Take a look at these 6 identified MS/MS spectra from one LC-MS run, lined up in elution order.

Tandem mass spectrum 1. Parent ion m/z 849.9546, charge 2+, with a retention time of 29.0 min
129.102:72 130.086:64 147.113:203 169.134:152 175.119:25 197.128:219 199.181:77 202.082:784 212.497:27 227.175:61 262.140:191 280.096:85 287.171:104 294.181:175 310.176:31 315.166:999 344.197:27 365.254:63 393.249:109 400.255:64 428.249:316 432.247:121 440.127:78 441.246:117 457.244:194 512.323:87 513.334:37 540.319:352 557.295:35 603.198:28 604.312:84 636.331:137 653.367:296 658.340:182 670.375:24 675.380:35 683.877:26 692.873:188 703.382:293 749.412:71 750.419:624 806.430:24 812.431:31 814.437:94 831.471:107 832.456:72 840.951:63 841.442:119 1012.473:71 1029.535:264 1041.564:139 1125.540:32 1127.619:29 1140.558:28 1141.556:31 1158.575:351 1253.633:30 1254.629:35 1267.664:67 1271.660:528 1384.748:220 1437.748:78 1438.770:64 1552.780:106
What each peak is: 147.113 -> y1 +K, 262.140 -> y2 +D, 432.247 -> y4 +GL, 658.340 -> y6 +PE, 814.437 -> y7 +R, 1029.535 -> y9 +SQ, 1158.575 -> y10 +E, 1271.660 -> y11 +L, 636.331 -> y11²⁺, 1384.748 -> y12 +I, 692.873 -> y12²⁺, 749.412 -> y13²⁺ +I, 806.430 -> y14²⁺ +N, 202.082 -> b2 +SN, 315.166 -> b3 +I, 428.249 -> b4 +I, 670.375 -> b6 +LE, 1041.564 -> b9 +SQR, 1267.664 -> b11 +PE, 1437.748 -> b13 +GL, 1552.780 -> b14 +D, 129.102 -> y1-H2O, 130.086 -> y1-NH3, 1140.558 -> y10-H2O, 1141.556 -> y10-NH3, 1253.633 -> y11-H2O, 1254.629 -> y11-NH3, 683.877 -> y12-H2O²⁺, 287.171 -> a3, 400.255 -> a4, 840.951 -> precursor-H2O²⁺, 841.442 -> precursor-NH3²⁺, 199.181 -> int II-CO, 227.175 -> int II
Leading candidate: SNIILESQRPEGLDK 99%
Monoisotopic mass: 1697.8948 Da
Organism: Psylliodes chrysocephalus
Neutral mass: 1697.895 Da
Order taken from the database: S7-Q8, P10-E11, G12-L13

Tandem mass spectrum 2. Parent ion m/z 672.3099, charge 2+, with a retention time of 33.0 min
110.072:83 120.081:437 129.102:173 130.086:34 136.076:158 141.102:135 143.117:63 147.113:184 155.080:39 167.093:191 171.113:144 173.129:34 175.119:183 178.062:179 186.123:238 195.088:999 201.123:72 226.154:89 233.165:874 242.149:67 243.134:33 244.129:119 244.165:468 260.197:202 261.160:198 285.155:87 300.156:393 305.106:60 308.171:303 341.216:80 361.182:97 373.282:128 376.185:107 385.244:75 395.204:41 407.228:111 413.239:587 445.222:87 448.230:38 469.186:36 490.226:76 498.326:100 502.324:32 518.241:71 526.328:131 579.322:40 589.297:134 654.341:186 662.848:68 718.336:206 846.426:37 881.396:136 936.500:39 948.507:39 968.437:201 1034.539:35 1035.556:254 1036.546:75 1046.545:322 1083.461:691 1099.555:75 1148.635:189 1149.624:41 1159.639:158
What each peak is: 175.119 -> y1 +R, 361.182 -> y3 +GE, 490.226 -> y4 +E, 589.297 -> y5 +V, 718.336 -> y6 +E, 881.396 -> y7 +Y, 968.437 -> y8 +S, 1083.461 -> y9 +D, 261.160 -> b2 +FI, 376.185 -> b3 +D, 233.165 -> a2, 120.081 -> imm F, 136.076 -> imm Y
Leading candidate: FIDSYEVEGER 99%
Monoisotopic mass: 1342.6041 Da
Organism: Psylliodes chrysocephalus
Neutral mass: 1342.605 Da
Order taken from the database: F1-I2, G9-E10

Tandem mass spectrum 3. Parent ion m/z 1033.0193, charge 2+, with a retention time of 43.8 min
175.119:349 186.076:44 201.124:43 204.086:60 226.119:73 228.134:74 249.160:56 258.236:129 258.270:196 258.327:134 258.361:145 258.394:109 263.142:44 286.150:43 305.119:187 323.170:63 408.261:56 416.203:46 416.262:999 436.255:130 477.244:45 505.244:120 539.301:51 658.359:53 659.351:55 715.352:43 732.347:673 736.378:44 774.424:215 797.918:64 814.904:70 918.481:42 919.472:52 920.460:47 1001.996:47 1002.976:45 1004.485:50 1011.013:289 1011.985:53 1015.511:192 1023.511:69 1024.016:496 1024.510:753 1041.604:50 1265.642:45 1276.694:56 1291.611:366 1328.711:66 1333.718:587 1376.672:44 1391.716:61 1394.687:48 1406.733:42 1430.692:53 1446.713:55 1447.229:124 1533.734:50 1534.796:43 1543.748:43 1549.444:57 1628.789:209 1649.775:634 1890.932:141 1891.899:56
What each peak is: 175.119 -> y1 +R, 416.262 -> y3 +IQ, 1291.611 -> y11, 228.134 -> b2 +LN, 505.244 -> b4 +NY, 774.424 -> b6 +IR, 1376.672 -> b11, 1649.775 -> b14 +GTD, 1890.932 -> b16 +IQ, 286.150 -> y2-NH3, 1430.692 -> y12-NH3, 715.352 -> y12-H2O²⁺, 1543.748 -> y13-NH3, 477.244 -> a4, 1024.016 -> precursor-H2O²⁺, 1024.510 -> precursor-NH3²⁺
Leading candidate: LNNYIRPWSTMGTDIQR 90%
Monoisotopic mass: 2064.0211 Da
Organism: Psylliodes chrysocephalus
Neutral mass: 2064.024 Da
Order taken from the database: L1-N2, N3-Y4, I5-R6, P7-M11, G12-D14, I15-Q16

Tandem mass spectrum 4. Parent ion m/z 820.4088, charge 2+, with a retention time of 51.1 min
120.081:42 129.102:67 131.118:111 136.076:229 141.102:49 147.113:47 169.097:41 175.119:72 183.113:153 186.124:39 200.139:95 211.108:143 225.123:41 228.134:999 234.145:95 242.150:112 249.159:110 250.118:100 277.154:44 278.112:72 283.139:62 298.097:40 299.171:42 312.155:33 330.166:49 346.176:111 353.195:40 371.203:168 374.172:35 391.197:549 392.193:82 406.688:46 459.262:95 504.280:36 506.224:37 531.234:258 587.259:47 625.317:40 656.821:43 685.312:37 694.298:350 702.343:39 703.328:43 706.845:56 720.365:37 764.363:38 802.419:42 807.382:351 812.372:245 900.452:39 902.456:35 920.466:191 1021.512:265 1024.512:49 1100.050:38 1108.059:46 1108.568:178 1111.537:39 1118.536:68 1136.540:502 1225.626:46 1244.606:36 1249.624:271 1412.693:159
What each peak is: 147.113 -> y1 +K, 234.145 -> y2 +S, 371.203 -> y3 +H, 531.234 -> y4 +C(cam), 694.298 -> y5 +Y, 807.382 -> y6 +L, 920.466 -> y7 +L, 1021.512 -> y8 +T, 1136.540 -> y9 +D, 1249.624 -> y10 +L, 625.317 -> y10²⁺, 1412.693 -> y11 +Y, 706.845 -> y11²⁺, 228.134 -> b2 +LN, 391.197 -> b3 +Y, 504.280 -> b4 +L, 129.102 -> y1-H2O, 353.195 -> y3-H2O, 902.456 -> y7-H2O, 1118.536 -> y9-H2O, 211.108 -> b2-NH3, 374.172 -> b3-NH3, 702.343 -> b6-H2O, 703.328 -> b6-NH3, 200.139 -> a2, 249.159 -> int YL-CO, 250.118 -> int NY-CO, 277.154 -> int YL, 278.112 -> int NY, 298.097 -> int C(cam)H, 312.155 -> int LDT-H2O, 330.166 -> int LDT, 506.224 -> int NYLD, 136.076 -> imm Y
Leading candidate: LNYLDTLLYC(cam)HSK 99%
Monoisotopic mass: 1638.8076 Da
Organism: Psylliodes chrysocephalus
Neutral mass: 1638.803 Da
Order taken from the database: L1-N2

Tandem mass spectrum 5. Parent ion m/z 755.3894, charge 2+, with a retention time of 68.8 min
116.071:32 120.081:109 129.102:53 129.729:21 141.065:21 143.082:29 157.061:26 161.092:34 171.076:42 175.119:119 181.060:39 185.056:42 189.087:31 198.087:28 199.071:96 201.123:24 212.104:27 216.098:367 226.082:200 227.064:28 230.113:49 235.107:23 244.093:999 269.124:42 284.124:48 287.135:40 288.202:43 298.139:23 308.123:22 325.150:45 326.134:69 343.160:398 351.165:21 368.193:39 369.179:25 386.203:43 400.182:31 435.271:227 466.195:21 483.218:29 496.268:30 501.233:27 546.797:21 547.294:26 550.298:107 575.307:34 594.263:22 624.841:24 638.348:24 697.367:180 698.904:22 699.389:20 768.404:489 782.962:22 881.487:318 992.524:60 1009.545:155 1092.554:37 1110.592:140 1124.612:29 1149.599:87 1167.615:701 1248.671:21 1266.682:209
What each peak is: 175.119 -> y1 +R, 288.202 -> y2 +L, 435.271 -> y3 +F, 550.298 -> y4 +D, 697.367 -> y5 +F, 768.404 -> y6 +A, 881.487 -> y7 +I, 1009.545 -> y8 +Q, 1110.592 -> y9 +T, 1167.615 -> y10 +G, 1266.682 -> y11 +V, 244.093 -> b2 +NE, 343.160 -> b3 +V, 400.182 -> b4 +G, 501.233 -> b5 +T, 992.524 -> y8-NH3, 496.268 -> y8-H2O²⁺, 546.797 -> y9-H2O²⁺, 1149.599 -> y10-H2O, 575.307 -> y10-H2O²⁺, 1248.671 -> y11-H2O, 624.841 -> y11-H2O²⁺, 226.082 -> b2-H2O, 227.064 -> b2-NH3, 325.150 -> b3-H2O, 326.134 -> b3-NH3, 483.218 -> b5-H2O, 216.098 -> a2, 212.104 -> int TQ-H2O, 230.113 -> int TQ, 269.124 -> int GTQ-H2O, 287.135 -> int GTQ, 386.203 -> int VGTQ, 120.081 -> imm F, 547.294 -> y9-H2O²⁺ 13C
Leading candidate: NEVGTQIAFDFLR 99%
Monoisotopic mass: 1508.7623 Da
Organism: Psylliodes chrysocephalus
Neutral mass: 1508.764 Da
Order taken from the database: N1-E2

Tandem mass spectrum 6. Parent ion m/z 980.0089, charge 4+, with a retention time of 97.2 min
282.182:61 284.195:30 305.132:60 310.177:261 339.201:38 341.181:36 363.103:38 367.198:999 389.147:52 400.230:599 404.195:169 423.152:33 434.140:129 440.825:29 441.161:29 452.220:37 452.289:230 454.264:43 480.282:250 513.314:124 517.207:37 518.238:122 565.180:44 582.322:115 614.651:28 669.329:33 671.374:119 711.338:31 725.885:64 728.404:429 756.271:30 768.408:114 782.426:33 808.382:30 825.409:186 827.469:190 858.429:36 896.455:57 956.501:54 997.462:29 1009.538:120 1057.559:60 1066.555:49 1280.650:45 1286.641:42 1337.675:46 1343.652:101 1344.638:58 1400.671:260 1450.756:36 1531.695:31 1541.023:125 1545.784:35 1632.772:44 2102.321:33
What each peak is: 400.230 -> y3 +PQR, 513.314 -> y4 +L, 671.374 -> y6 +GT, 728.404 -> y7 +G, 827.469 -> y8 +V, 956.501 -> y9 +E, 1057.559 -> y10 +T, 1286.641 -> y12 +ND, 1343.652 -> y13 +G, 1400.671 -> y14 +G, 1531.695 -> y15 +M, 1632.772 -> y16 +T, 310.177 -> b3 +(pyro)-QVV, 367.198 -> b4 +G, 480.282 -> b5 +L, 808.382 -> y16-NH3²⁺, 282.182 -> a3, 339.201 -> a4, 452.289 -> a5, 284.195 -> int GLI, 341.181 -> int PATA, 454.264 -> int PATAI, 582.322 -> int PATAIQ
Leading candidate: (pyro)-QVVGLPATAIQWGAIGDVGLILETMGGNDTEVGGTLPQR 90%
Monoisotopic mass: 3916.0041 Da
Organism: Psylliodes chrysocephalus
Neutral mass: 3916.006 Da
Order taken from the database: Q1-V3, P6-E23, N28-D29, G34-T35, P37-R39

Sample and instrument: This sample is of Psylliodes chrysocephalus origin. Conditions of this sample: material: whole body, adult females (pool of 4). The protease here was trypsin. The instrument in this experiment was Q Exactive; ions were fragmented by HCD.